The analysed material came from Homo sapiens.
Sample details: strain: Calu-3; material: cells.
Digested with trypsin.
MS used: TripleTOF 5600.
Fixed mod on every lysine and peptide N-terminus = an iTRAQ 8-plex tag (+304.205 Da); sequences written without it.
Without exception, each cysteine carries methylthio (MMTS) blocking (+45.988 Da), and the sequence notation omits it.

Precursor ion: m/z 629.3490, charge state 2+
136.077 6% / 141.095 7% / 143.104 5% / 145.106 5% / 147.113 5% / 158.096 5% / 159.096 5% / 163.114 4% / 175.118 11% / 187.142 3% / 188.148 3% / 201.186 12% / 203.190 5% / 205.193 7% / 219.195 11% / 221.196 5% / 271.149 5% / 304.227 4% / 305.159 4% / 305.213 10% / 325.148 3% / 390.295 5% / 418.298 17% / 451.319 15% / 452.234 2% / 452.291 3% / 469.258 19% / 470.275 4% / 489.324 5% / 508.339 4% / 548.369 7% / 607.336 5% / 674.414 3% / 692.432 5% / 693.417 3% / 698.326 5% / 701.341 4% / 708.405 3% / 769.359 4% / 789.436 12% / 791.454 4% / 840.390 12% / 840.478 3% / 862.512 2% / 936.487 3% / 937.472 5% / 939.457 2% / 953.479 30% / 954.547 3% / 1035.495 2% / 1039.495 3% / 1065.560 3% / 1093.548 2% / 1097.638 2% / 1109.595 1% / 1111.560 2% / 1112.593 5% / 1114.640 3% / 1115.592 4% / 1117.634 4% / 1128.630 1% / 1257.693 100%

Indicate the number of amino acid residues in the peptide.
Number of residues: 8.

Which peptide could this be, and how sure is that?
LAANDFFR (almost certain, 99%)

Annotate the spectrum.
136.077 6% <n/a> / 141.095 7% <n/a> / 143.104 5% <n/a> / 145.106 5% <n/a> / 147.113 5% <n/a> / 158.096 5% <n/a> / 159.096 5% <n/a> / 163.114 4% <n/a> / 175.118 11% <y1> / 187.142 3% <n/a> / 188.148 3% <n/a> / 201.186 12% <n/a> / 203.190 5% <n/a> / 205.193 7% <n/a> / 219.195 11% <n/a> / 221.196 5% <n/a> / 271.149 5% <n/a> / 304.227 4% <n/a> / 305.159 4% <y2-NH3> / 305.213 10% <cleaved tag> / 325.148 3% <n/a> / 390.295 5% <a1> / 418.298 17% <b1> / 451.319 15% <n/a> / 452.234 2% <y3-NH3> / 452.291 3% <n/a> / 469.258 19% <y3> / 470.275 4% <n/a> / 489.324 5% <b2> / 508.339 4% <n/a> / 548.369 7% <n/a> / 607.336 5% <n/a> / 674.414 3% <b4> / 692.432 5% <n/a> / 693.417 3% <n/a> / 698.326 5% <y5> / 701.341 4% <n/a> / 708.405 3% <n/a> / 769.359 4% <y6> / 789.436 12% <b5> / 791.454 4% <n/a> / 840.390 12% <y7> / 840.478 3% <n/a> / 862.512 2% <n/a> / 936.487 3% <n/a> / 937.472 5% <n/a> / 939.457 2% <n/a> / 953.479 30% <n/a> / 954.547 3% <n/a> / 1035.495 2% <n/a> / 1039.495 3% <n/a> / 1065.560 3% <b7-H2O> / 1093.548 2% <n/a> / 1097.638 2% <n/a> / 1109.595 1% <n/a> / 1111.560 2% <n/a> / 1112.593 5% <n/a> / 1114.640 3% <n/a> / 1115.592 4% <n/a> / 1117.634 4% <n/a> / 1128.630 1% <n/a> / 1257.693 100% <n/a>